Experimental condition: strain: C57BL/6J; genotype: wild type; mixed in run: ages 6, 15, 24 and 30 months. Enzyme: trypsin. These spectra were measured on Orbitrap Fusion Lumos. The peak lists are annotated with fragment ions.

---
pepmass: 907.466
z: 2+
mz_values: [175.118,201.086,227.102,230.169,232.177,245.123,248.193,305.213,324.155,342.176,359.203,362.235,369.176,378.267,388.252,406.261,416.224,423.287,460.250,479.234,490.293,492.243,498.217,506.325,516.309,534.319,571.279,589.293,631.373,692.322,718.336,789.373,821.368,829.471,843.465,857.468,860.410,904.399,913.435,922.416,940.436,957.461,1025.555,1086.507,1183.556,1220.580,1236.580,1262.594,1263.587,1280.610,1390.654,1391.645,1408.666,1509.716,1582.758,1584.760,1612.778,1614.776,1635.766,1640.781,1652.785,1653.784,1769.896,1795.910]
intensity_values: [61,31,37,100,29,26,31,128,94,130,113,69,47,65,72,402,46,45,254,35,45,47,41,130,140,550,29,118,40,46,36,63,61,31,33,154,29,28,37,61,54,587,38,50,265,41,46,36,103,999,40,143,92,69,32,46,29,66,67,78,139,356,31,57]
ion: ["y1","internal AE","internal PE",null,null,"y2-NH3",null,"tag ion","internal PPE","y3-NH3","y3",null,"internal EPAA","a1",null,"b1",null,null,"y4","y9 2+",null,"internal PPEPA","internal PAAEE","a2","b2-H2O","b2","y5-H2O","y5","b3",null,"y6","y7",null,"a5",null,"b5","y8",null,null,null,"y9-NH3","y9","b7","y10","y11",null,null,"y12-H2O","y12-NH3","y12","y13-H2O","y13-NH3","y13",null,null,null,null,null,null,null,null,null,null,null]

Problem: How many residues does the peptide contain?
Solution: A total of 14 residues.

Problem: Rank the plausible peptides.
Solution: [TMTpro]-TQPPEPAAEETPSR
ID confidence: 0.99

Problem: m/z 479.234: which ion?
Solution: The ion observed at m/z 479.234 is y9 2+. It represents the last 9 residues (PAAEETPSR), charge 2+.

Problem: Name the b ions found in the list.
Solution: b1, b2, b3, b5 and b7.

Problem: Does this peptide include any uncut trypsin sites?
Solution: Missed cleavages: none.